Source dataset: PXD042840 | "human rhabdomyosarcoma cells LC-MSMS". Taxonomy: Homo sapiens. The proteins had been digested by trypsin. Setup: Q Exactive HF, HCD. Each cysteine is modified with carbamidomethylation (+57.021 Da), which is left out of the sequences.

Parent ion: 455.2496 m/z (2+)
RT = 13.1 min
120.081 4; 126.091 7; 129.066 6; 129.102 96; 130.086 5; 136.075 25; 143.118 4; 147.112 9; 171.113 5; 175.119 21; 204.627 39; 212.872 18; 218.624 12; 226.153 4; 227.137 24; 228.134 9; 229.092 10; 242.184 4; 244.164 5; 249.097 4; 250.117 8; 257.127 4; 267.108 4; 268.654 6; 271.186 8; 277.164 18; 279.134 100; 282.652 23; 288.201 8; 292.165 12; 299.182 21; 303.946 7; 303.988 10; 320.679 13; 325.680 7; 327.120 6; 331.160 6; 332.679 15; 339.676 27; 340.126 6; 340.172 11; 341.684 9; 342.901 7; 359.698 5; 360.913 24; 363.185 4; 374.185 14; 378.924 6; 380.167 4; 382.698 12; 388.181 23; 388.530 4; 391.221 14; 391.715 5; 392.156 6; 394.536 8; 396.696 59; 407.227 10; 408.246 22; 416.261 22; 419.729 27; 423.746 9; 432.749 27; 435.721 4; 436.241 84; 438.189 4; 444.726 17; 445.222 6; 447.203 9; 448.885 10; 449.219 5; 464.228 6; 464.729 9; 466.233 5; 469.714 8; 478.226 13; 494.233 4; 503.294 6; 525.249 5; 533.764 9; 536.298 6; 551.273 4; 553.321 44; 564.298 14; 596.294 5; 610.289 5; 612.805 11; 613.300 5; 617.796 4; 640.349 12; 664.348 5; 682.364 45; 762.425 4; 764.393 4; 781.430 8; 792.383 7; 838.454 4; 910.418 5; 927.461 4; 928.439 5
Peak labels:
y1 +R	175.119
y2 +L	288.201
y3 +Q	416.261
y4 +H	553.321
y4++	277.164
y5 +E	682.364
y5++	341.684
y6 +V	781.430
y6++	391.221
y7 +G	838.454
y7++	419.729
b2 +AG	129.066
b3 +V	228.134
b5 +EH	494.233
y4-NH3	536.298
y4-NH3++	268.654
y5-H2O	664.348
y5-H2O++	332.679
Best hit: AGVEHQLR
Chance of being right: 0.99
Mods: none; Intensity explained: 20%; Cleavages seen: 7 of 7; Protein: Aurora kinase A (AURKA, O14965); Location: 172-179; Taxon: Homo sapiens; Measured neutral mass: 908.485 Da; Residues whose order the peaks leave open: none